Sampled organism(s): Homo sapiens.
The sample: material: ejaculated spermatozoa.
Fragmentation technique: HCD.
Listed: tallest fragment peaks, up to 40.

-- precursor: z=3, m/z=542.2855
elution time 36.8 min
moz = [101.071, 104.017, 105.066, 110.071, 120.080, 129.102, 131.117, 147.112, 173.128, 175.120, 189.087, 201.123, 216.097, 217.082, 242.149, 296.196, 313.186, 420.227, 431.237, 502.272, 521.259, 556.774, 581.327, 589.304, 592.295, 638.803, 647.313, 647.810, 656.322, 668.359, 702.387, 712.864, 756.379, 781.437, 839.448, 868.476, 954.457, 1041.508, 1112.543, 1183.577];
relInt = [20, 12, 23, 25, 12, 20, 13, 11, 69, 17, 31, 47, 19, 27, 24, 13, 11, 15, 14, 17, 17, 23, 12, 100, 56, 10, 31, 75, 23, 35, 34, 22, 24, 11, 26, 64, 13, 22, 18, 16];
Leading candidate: LSIQAASDHISAGAQR, probability 99%
Chemical formula: C67H113N23O24 | Theoretical neutral mass: 1623.8329 Da | Error: +1.1 ppm | Protein match: Glyceraldehyde-3-phosphate dehydrogenase, testis-specific (GAPDHS, O14556) | Residues: 174-189 | Precursor neutral mass: 1623.835 Da | Stretches of unproven order: S7-D8, G13-Q15
Peak assignments: 101.071 immonium Q, 110.071 immonium H, 173.128 a2+, 175.120 y1+, 201.123 b2+, 216.097 int. SAG, 242.149 int. IQ, 296.196 b3-H2O+, 313.186 int. IQA, 420.227 y8++, 431.237 y4+, 502.272 y5+, 521.259 y10++, 556.774 y11++, 589.304 y6+, 592.295 y12++, 647.313 y13-H2O++, 647.810 y13-NH3++, 656.322 y13++, 702.387 y7+, 712.864 y14++, 756.379 y15++, 839.448 y8+, 1041.508 y10+, 1112.543 y11+, 1183.577 y12+